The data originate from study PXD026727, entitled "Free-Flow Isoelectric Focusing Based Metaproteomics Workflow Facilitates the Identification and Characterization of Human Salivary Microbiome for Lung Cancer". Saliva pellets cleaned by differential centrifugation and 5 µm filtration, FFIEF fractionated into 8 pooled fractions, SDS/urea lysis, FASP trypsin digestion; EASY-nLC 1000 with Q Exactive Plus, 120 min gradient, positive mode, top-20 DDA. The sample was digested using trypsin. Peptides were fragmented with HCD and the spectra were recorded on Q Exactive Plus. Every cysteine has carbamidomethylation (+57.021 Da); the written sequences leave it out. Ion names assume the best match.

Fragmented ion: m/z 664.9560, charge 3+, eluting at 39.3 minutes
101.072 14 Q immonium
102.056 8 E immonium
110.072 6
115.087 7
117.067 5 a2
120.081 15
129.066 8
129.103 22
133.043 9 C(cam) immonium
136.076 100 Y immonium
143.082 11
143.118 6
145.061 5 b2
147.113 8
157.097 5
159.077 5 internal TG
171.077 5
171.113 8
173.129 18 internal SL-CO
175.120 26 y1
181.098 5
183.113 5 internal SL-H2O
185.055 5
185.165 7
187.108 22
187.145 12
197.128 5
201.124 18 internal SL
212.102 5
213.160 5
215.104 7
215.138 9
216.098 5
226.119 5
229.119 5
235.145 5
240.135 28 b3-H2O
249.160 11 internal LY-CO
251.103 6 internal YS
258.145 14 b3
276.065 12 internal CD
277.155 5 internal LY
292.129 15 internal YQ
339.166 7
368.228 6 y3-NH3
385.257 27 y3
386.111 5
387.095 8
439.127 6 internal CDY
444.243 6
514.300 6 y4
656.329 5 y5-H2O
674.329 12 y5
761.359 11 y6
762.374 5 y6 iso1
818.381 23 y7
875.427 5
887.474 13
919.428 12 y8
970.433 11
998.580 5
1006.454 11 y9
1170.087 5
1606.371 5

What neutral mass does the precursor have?
The value is 1991.846 Da, the product of (m/z − 1.00728) and 3.

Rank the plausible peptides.
GSLYQCDYSTGSCEPIR
Assignment confidence: 99%
Other contenders: none close

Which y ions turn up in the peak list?
y1, y3, y4, y5, y6, y7, y8 and y9.